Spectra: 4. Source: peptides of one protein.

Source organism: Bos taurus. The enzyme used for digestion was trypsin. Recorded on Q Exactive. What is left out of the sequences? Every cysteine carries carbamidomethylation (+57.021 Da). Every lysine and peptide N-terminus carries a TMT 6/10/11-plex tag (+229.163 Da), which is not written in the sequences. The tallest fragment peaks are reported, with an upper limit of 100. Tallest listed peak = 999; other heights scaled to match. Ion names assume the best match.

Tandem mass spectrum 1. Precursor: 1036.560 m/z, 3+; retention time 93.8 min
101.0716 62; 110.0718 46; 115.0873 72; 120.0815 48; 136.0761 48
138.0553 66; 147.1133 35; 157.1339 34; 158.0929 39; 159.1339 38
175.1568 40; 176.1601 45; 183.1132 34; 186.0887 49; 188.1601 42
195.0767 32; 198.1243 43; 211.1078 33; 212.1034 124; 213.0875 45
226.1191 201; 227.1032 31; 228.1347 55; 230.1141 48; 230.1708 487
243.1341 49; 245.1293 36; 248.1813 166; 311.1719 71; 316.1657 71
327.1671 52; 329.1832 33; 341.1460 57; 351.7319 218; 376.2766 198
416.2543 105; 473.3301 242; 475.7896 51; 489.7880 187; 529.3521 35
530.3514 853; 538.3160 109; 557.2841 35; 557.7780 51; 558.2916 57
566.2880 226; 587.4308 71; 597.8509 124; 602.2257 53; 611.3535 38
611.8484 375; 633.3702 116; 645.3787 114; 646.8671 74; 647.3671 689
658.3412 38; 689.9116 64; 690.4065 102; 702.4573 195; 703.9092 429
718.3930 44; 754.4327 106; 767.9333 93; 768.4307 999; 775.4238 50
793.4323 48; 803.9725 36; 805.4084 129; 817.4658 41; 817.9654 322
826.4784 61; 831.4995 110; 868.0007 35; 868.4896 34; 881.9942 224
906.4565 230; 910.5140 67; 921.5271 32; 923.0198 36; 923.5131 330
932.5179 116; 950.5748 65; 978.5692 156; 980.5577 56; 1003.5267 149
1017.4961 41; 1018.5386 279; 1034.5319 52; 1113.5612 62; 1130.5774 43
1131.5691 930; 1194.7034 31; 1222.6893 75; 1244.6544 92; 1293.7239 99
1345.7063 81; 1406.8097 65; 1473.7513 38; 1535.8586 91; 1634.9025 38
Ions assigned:
- y1 +K, 376.2766
- y2 +P, 473.3301
- y3 +G, 530.3514
- y4 +D, 645.3787
- y5 +C, 805.4084
- y6 +T, 906.4565
- y8 +PQ, 1131.5691
- y8^2+, 566.2880
- y9 +L, 1244.6544
- y10 +T, 1345.7063
- y11 +Q, 1473.7513
- b1 +K, 587.4308
- b2 +D, 702.4573
- b2^2+, 351.7319
- b3 +E, 831.4995
- b3^2+, 416.2543
- b4 +F, 978.5692
- b4^2+, 489.7880
- b5^2+ +P, 538.3160
- b6 +F, 1222.6893
- b6^2+, 611.8484
- b7 +A, 1293.7239
- b7^2+, 647.3671
- b8 +L, 1406.8097
- b8^2+, 703.9092
- b9 +E, 1535.8586
- b9^2+, 768.4307
- b10^2+ +V, 817.9654
- b11^2+ +Q, 881.9942
- b12^2+ +T, 932.5179
- y7-17, 1017.4961
- y8-18, 1113.5612
- y8-18^2+, 557.2841
- y8-17^2+, 557.7780
- y18-17^2+, 1130.5774
- b12-18^2+, 923.5131
- a4, 950.5748
- int PQ-28, 198.1243
- int QT-18, 212.1034
- int PQ, 226.1191
- int VQ, 228.1347
- int QT, 230.1141
- int LE, 243.1341
- int FP, 245.1293
- int VQT-18, 311.1719
- int PFA, 316.1657
- int PQT, 327.1671
- int VQT, 329.1832
- int PFALE, 558.2916
- int PQTCD, 602.2257
- imm(Q), 101.0716
- imm(F), 120.0815
- intact tag, 230.1708
ID: KDEFPFALEVQTLPQTCDGPK
Estimated confidence: near certain
Next best: none close

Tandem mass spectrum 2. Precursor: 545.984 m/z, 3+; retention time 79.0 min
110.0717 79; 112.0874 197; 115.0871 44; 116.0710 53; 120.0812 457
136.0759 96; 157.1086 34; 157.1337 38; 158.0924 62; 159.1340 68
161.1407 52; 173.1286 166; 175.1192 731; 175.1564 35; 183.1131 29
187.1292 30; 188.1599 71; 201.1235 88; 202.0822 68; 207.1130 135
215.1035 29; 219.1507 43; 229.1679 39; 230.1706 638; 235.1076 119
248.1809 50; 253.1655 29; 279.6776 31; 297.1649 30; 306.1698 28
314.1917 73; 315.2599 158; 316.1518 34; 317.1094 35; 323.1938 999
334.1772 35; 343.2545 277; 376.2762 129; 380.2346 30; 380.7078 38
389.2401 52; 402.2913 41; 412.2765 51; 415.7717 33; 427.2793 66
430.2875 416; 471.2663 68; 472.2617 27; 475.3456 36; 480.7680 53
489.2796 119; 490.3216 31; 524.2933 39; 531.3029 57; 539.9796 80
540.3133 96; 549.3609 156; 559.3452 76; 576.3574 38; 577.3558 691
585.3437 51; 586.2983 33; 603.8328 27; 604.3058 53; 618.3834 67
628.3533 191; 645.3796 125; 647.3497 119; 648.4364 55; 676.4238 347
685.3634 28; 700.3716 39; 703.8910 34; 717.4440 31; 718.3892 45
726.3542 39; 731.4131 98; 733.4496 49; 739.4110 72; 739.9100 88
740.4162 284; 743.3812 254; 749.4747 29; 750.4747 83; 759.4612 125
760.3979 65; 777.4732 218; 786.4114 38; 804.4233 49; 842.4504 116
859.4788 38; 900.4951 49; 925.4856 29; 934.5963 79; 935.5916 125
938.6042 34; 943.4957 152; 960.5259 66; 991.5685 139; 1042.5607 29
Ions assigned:
- y1 +R, 175.1192
- y4^2+ +NLR, 279.6776
- y5 +S, 645.3796
- y5^2+, 323.1938
- y6^2+ +D, 380.7078
- y7 +V, 859.4788
- y8 +T, 960.5259
- y8^2+, 480.7680
- y10^2+ +FV, 603.8328
- y11^2+ +S, 647.3497
- b1 +L, 343.2545
- b2 +S, 430.2875
- b3 +F, 577.3558
- b4 +V, 676.4238
- b5 +T, 777.4732
- b7 +VD, 991.5685
- b11^2+, 731.4131
- y1-18, 157.1086
- y1-17, 158.0924
- y2-17, 314.1917
- y3-17, 427.2793
- y5-17, 628.3533
- y6-17, 743.3812
- y7-17, 842.4504
- y8-17, 943.4957
- y9-17, 1042.5607
- b2-18, 412.2765
- b3-18, 559.3452
- b5-18, 759.4612
- a1, 315.2599
- a2, 402.2913
- a3, 549.3609
- a5, 749.4747
- precursor-18^3+, 539.9796
- precursor-17^3+, 540.3133
- int VT-28, 173.1286
- int VT-18, 183.1131
- int VT, 201.1235
- int SN, 202.0822
- int SF-28, 207.1130
- int VD, 215.1035
- int SF, 235.1076
- int TVD, 316.1518
- int DSN, 317.1094
- int SFV, 334.1772
- int SNLR, 471.2663
- imm(R-17), 112.0874
- imm(F), 120.0812
- intact tag, 230.1706
ID: LSFVTVDSNLRR
Estimated confidence: near certain
Next best: none close

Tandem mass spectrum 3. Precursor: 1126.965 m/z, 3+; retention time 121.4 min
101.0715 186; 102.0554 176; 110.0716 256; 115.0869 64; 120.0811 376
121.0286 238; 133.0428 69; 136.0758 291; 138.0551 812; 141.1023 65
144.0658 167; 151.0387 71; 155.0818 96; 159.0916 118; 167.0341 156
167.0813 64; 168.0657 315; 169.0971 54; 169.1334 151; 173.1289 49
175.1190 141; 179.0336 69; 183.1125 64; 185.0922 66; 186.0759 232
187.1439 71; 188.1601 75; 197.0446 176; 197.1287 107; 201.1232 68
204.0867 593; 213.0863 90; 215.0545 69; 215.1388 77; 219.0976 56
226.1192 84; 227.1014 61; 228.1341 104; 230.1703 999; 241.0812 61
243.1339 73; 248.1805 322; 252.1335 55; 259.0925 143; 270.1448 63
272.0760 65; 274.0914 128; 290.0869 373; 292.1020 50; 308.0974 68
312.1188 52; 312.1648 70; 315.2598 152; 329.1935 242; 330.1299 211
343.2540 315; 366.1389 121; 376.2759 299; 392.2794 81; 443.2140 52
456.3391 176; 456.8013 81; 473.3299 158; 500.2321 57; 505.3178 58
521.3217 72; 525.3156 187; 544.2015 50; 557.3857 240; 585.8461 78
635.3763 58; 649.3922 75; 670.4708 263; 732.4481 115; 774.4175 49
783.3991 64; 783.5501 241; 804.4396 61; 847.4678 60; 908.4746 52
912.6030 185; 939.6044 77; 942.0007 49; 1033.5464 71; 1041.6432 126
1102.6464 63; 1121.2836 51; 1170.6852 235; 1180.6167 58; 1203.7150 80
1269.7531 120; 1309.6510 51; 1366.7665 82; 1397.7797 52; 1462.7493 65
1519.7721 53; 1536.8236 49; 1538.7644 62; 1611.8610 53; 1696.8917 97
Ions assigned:
- y1 +R, 175.1190
- y3 +PG, 329.1935
- y5 +PV, 525.3156
- y7 +GK, 939.6044
- y8 +Y, 1102.6464
- y9 +T, 1203.7150
- y10 +Y, 1366.7665
- y13 +CGL, 1696.8917
- y15^2+ +SV, 942.0007
- b1 +I, 343.2540
- b2 +I, 456.3391
- b3 +T, 557.3857
- b4 +I, 670.4708
- b5 +L, 783.5501
- b6 +E, 912.6030
- b7 +E, 1041.6432
- b8 +E, 1170.6852
- b9 +V, 1269.7531
- y3-17, 312.1648
- a1, 315.2598
- precursor-17^3+, 1121.2836
- imm(Q), 101.0715
- imm(E), 102.0554
- imm(C(cam)), 133.0428
- imm(Y), 136.0758
- intact tag, 230.1703
ID: IITILEEEVQVSVCGLYTYGKPVPGR
Estimated confidence: near certain
Next best: none close

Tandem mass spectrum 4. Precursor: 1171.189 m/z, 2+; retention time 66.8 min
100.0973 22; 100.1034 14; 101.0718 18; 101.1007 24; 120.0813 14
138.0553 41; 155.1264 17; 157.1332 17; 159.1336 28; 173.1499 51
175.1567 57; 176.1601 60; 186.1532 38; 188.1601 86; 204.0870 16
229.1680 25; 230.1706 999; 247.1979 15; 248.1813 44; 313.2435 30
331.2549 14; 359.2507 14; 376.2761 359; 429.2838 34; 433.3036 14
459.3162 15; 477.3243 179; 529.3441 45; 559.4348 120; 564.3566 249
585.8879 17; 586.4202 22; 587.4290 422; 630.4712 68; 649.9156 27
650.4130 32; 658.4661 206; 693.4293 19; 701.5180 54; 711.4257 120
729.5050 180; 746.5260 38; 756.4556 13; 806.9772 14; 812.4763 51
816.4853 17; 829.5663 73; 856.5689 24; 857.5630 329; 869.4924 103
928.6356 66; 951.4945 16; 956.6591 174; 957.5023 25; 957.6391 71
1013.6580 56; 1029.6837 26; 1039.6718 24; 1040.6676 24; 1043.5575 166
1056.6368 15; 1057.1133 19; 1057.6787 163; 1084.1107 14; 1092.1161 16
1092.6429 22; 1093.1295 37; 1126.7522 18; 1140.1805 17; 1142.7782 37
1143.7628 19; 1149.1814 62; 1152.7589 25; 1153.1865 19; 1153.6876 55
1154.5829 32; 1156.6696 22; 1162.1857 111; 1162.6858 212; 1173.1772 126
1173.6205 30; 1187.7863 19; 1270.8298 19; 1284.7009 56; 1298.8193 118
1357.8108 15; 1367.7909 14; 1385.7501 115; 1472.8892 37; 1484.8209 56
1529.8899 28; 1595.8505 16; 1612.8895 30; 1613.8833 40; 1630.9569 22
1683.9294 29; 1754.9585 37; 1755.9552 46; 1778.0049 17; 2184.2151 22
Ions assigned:
- y1 +K, 376.2761
- y2 +T, 477.3243
- y3 +S, 564.3566
- y4 +F, 711.4257
- y5 +T, 812.4763
- y6 +G, 869.4924
- y8 +SS, 1043.5575
- y10 +IQ, 1284.7009
- y11 +T, 1385.7501
- y12 +V, 1484.8209
- y13 +Q, 1612.8895
- y14 +A, 1683.9294
- y15 +A, 1754.9585
- b1 +K, 587.4290
- b2 +A, 658.4661
- b3 +A, 729.5050
- b4 +Q, 857.5630
- b6 +VT, 1057.6787
- b8 +IQ, 1298.8193
- b8^2+, 649.9156
- b9^2+ +S, 693.4293
- b10 +S, 1472.8892
- b12 +GT, 1630.9569
- y1-17, 359.2507
- y2-18, 459.3162
- y9-17, 1154.5829
- y13-17, 1595.8505
- b6-18, 1039.6718
- b7-18, 1152.7589
- b11-18^2+, 756.4556
- b12-18^2+, 806.9772
- a1, 559.4348
- a2, 630.4712
- a4, 829.5663
- a6, 1029.6837
- a8, 1270.8298
- precursor-18^2+, 1162.1857
- precursor-17^2+, 1162.6858
- imm(Q), 101.0718
- imm(F), 120.0813
- intact tag, 230.1706
- b8^2+ isotope, 650.4130
- b6-18 isotope, 1040.6676
- y13 isotope, 1613.8833
- y15 isotope, 1755.9552
ID: KAAQVTIQSSGTFSTK
Estimated confidence: near certain
Next best: none close

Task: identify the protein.
Alpha-2-macroglobulin (A2M, Q7SIH1).